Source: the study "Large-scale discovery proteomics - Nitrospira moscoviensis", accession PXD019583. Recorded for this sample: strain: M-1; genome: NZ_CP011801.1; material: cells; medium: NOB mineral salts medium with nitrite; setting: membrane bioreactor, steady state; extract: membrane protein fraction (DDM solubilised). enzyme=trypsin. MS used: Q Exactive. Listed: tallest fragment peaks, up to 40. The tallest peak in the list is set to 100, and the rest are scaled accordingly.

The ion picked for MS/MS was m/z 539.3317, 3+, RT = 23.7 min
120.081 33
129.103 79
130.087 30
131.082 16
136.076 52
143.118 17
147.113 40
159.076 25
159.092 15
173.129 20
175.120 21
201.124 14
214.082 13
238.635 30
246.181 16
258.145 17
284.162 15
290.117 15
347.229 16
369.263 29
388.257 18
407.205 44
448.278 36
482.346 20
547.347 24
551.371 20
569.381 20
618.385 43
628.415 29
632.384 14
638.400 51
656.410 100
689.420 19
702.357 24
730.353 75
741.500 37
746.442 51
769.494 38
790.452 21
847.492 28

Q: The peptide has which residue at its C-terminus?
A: K (lysine).

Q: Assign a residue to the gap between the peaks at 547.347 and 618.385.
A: The gap comes to 71.038. The residue that fits is alanine (A), residue mass 71.037.

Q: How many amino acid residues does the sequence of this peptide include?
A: Its length is 16 residues.

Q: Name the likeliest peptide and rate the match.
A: RVLLSSLTGAAVTTVK (confident)

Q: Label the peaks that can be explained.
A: 129.10 is y1-H2O | 130.09 is y1-NH3 | 131.08 is internal TG-CO | 147.11 is y1 | 159.08 is internal TG | 173.13 is internal LS-CO | 201.12 is internal LS | 246.18 is y2 | 347.23 is y3 | 369.26 is b3 | 448.28 is y4 | 482.35 is b4 | 547.35 is y5 | 551.37 is b5-H2O | 569.38 is b5 | 618.39 is y6 | 628.42 is a6 | 638.40 is b6-H2O | 656.41 is b6 | 689.42 is y7 | 741.50 is a7 | 746.44 is y8 | 769.49 is b7 | 847.49 is y9
Probably mixed in: RYSPPEVSAMILQK (3+), giving 388.26 is y3 | 407.21 is b3 | 632.38 is y5 | 730.35 is b6 | 790.45 is y7